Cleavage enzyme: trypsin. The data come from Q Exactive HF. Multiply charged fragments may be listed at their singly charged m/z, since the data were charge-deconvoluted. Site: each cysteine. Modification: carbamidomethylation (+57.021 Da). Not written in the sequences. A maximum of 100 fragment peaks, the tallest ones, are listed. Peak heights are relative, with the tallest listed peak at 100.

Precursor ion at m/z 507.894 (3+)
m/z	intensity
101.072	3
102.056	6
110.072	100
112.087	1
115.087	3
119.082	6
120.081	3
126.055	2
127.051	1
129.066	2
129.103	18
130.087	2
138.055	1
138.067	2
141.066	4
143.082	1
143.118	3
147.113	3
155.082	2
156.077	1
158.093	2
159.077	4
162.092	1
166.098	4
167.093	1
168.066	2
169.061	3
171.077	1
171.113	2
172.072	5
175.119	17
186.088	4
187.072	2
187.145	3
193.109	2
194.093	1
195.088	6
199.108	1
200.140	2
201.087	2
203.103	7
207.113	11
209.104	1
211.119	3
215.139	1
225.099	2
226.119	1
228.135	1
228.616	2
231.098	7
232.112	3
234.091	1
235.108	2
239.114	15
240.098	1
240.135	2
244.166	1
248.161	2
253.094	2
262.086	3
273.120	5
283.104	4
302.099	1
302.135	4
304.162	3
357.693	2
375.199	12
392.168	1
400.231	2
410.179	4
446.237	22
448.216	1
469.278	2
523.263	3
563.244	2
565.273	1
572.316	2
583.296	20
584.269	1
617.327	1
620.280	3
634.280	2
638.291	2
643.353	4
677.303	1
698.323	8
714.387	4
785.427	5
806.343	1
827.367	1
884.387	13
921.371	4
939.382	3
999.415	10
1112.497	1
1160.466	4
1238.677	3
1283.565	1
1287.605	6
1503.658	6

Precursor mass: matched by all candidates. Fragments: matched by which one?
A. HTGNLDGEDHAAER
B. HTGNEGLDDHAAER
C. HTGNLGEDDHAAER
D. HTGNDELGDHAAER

A, sequence HTGNLDGEDHAAER. b and y ion matches: 16 for A, 11 for B, 13 for C and 11 for D.

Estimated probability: 0.99
Peak annotations: y1 175.12, y2 304.16, y3 375.20, y4 446.24, y5 583.30, y6 698.32, y7 827.37, y8 884.39, y9 999.42, y10 1112.50, y12 1283.57, b2 239.11, b4 410.18, b5 523.26, b6 638.29, b9 939.38, y1-NH3 158.09, b4-H2O 392.17, b6-H2O 620.28, b7-H2O 677.30, b8-H2O 806.34, b9-H2O 921.37, a2 211.12, AA-CO internal 115.09, TG-H2O internal 141.07, AA internal 143.08, TG internal 159.08, GE-H2O internal 169.06, GN internal 172.07, GE internal 187.07, NL-CO internal 200.14, AE internal 201.09, HA internal 209.10, DH-CO internal 225.10, NL internal 228.14, DH internal 253.09, TGN internal 273.12, DGE internal 302.10, immonium E 102.06, immonium H 110.07, immonium R-NH3 112.09